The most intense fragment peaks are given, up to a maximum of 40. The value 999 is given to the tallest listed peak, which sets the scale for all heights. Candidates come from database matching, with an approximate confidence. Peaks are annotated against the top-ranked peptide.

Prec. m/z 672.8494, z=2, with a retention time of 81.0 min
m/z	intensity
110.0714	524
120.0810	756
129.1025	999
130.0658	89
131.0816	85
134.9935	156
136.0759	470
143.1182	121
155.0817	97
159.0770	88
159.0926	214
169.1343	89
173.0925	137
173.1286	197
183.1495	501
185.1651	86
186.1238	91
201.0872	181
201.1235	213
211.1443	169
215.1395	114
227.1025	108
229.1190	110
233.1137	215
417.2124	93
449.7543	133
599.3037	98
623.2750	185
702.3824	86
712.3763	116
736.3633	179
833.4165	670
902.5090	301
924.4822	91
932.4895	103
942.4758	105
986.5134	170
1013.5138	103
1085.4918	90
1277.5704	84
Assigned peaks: a_2 at 173.0925, b_2 at 201.0872, y_2 at 233.1137, b_6 at 599.3037, b_9 at 942.4758, b_10 at 1013.5138
Plausible peptides:
* AELADVLTEAVVD (90%)
Modifications: none; Error: +1.7 ppm; Explained intensity: 10%; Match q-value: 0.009; Protein: T-complex protein 1 subunit zeta (CCT6A, P40227); Protein's organism: Homo sapiens; Precursor neutral mass: 1343.684 Da; Residues the ladder does not order: A1-E2, L3-V6, L7-E9, V12-D13

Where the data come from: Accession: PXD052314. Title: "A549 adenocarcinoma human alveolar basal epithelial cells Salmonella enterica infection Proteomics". The study's record names Escherichia coli and Homo sapiens. The sample: strain: A549; material: cells. These are peptides measured without any protease digest. The instrument in this experiment was Orbitrap Exploris 480; ions were fragmented by HCD.